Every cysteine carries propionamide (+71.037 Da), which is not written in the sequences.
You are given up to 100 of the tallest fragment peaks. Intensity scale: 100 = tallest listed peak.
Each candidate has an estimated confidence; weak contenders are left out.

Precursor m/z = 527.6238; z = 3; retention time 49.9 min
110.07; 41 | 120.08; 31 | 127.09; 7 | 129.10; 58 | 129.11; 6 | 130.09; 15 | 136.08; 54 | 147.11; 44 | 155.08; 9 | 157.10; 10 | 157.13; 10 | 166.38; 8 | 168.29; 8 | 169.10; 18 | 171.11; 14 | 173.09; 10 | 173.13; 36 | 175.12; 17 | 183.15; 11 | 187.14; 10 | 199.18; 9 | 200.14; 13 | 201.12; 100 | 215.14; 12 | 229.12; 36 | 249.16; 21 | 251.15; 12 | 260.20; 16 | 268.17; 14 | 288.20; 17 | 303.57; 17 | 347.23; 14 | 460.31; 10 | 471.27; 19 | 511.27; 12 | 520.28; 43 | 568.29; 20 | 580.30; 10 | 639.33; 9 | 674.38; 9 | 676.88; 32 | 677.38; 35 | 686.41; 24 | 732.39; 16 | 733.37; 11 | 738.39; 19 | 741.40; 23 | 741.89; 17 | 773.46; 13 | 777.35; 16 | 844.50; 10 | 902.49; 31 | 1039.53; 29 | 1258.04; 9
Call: VESIIHSEPELSLK
Conf.: 99%
Chemical formula: C70H117N17O24 | Theoretical neutral mass: 1579.8457 Da | Precursor mass error: +2.4 ppm | From protein: Acyl-coenzyme A oxidase (ACOX2, A0AAA9TCA5) | Residues: 54-67 | Species: Bos taurus | Order not fixed by the main ion series: S3-I5, S7-E8, P9-E10
Matched peaks: {"147.11": "y1", "260.20": "y2", "347.23": "y3", "460.31": "y4", "686.41": "y6", "902.49": "y8", "1039.53": "y9", "520.28": "y9++", "676.88": "y12++", "741.40": "y13++", "229.12": "b2", "129.10": "y1-H2O", "130.09": "y1-NH3", "511.27": "y9-H2O++", "732.39": "y13-H2O++", "201.12": "a2", "251.15": "internal IH", "110.07": "immonium H", "677.38": "y12++ M+1"}

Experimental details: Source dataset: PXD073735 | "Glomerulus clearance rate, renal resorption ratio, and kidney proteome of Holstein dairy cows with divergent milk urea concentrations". Species sampled: Bos taurus. The sample: strain: German Holstein; material: kidney cortex and medulla; medium: total mixed ration, 15% crude protein. Protease: trypsin. Spectra were acquired on Q Exactive HF.